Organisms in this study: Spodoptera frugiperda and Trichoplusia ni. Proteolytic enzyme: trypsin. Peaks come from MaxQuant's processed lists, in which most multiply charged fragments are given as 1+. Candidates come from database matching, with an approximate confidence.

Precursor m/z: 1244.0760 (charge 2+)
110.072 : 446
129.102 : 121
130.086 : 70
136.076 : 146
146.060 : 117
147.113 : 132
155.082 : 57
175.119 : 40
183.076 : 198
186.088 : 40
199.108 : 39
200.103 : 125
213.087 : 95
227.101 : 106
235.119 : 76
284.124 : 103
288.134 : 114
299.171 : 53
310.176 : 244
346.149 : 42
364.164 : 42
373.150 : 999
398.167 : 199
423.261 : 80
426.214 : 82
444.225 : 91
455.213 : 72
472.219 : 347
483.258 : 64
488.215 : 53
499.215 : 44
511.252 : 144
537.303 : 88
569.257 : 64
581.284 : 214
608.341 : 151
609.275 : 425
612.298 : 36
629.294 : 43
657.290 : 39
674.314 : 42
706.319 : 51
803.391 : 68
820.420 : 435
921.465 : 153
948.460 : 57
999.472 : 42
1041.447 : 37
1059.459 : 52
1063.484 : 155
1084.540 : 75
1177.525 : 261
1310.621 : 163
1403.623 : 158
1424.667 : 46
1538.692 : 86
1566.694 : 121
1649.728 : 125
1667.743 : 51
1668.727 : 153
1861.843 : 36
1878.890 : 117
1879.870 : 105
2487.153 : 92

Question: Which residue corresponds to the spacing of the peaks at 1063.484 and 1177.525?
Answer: With a residue mass of 114.043, asparagine (N) matches the gap of 114.041.

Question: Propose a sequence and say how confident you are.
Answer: GPW[+31.9898]VHPEIDNPEYTPDANLYK [0.90]

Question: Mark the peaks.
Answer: y1 = 147.113, y2 = 310.176, y3 = 423.261, y4 = 537.303, y5 = 608.341, y7 = 820.420, y8 = 921.465, y9 = 1084.540, y11 = 1310.621, y12 = 1424.667, y16 = 1878.890, b2 = 155.082, b3 = 373.150, b4 = 472.219, b5 = 609.275, b8 = 948.460, b9 = 1063.484, b10 = 1177.525, b12 = 1403.623, b13 = 1566.694, b14 = 1667.743, y1-H2O = 129.102, y1-NH3 = 130.086, y7-NH3 = 803.391, y16-NH3 = 1861.843, y17-H2O++ = 999.472, b14-H2O = 1649.728, a4 = 444.225, a5 = 581.284, a13 = 1538.692, prec = 2487.153, int. AN = 186.088, int. TP = 199.108, int. PD = 213.087, int. PE = 227.101, int. HP = 235.119, int. PDA = 284.124, int. ANL = 299.171, int. HPE-H2O = 346.149, int. HPE = 364.164, int. PDAN = 398.167, int. PEID = 455.213, int. PDANL = 511.252, int. PEIDN = 569.257, int. PDANLY = 674.314, imm. H = 110.072, imm. Y = 136.076

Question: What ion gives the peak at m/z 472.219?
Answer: The identity of the m/z 472.219 peak is b4: the first 4 residues (GPWV), charge 1+.